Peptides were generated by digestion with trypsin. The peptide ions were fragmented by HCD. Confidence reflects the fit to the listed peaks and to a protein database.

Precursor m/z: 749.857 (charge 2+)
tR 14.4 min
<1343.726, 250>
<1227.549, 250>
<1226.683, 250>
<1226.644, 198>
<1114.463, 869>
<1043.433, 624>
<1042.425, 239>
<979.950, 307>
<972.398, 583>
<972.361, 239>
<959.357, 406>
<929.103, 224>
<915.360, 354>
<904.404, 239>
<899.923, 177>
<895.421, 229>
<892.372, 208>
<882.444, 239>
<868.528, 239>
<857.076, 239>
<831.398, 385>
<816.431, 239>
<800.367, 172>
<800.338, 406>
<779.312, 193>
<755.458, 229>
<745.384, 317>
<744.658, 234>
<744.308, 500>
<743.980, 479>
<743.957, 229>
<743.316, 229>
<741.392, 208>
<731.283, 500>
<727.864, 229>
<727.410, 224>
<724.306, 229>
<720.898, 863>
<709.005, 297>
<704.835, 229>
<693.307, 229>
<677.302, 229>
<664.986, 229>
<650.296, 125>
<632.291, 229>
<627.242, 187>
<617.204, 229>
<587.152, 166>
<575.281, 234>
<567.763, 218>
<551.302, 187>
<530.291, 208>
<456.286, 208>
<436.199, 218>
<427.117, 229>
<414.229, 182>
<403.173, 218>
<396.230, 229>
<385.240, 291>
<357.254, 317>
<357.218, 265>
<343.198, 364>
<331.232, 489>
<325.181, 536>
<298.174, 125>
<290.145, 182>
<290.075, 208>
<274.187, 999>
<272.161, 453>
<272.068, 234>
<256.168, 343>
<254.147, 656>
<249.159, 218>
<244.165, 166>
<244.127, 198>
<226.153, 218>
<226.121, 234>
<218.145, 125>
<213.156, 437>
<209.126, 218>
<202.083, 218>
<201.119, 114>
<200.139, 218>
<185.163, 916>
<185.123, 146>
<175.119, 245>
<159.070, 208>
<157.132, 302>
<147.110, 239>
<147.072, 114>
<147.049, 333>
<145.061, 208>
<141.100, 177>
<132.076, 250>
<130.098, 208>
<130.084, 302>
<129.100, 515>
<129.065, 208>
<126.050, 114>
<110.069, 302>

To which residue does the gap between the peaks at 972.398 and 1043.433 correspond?
The observed gap, 71.035, agrees with the residue mass of alanine (A), 71.037.

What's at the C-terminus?
Arginine (R).

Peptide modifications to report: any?
Yes: carbamidomethylation on C14.

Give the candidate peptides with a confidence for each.
LSALAAGDGSGYTC[+57.0215]R
How sure: very high, 99%

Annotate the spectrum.
mz,ion
175.119,y1
202.083,GSG internal
244.165,a3
254.147,b3-H2O
256.168,ALA internal
272.161,b3
343.198,SALA internal
357.254,a4
385.240,b4
436.199,y3
456.286,b5
693.307,y14(2+)
743.316,y6
800.338,y7
882.444,b11-H2O
915.360,y8
972.398,y9
1043.433,y10
1114.463,y11
1227.549,y12

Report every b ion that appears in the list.
b3, b4 and b5.

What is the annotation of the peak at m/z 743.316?
m/z 743.316, ion y6, the last 6 residues (SGYTCR), charge 1+.

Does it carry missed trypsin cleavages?
No.